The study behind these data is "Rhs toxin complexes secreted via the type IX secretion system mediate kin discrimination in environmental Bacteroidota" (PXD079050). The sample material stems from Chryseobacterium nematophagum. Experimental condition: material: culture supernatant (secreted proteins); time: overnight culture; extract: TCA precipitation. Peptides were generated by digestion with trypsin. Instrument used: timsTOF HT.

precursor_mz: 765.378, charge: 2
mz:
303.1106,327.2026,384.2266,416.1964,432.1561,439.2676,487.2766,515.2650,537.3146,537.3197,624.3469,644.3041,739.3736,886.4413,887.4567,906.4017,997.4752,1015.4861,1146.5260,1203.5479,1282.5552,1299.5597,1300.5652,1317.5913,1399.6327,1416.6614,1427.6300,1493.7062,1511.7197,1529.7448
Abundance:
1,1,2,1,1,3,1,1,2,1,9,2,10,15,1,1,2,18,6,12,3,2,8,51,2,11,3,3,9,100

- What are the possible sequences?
  LVNGMEFDSSFKR
Match probability: 99%

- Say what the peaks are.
  int. NGM (303.11), b3 (327.20), b4 (384.23), int. NGME (432.16), b5 (515.27), y4 (537.31), y5 (624.35), b6 (644.30), y6 (739.37), y7 (886.44), b8 (906.40), y8-H2O (997.48), y8 (1015.49), y9 (1146.53), y10 (1203.55), y11-NH3 (1300.57), y11 (1317.59), y12-NH3 (1399.63), y12 (1416.66), precursor (1529.74)

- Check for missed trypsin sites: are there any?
  1 in total, after K12.

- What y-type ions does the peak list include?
  y4, y5, y6, y7, y8, y9, y10, y11 and y12.

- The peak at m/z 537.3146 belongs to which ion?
  At m/z 537.3146: y4, corresponding to the last 4 residues (SFKR), charge 1+.

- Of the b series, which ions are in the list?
  b3, b4, b5, b6 and b8.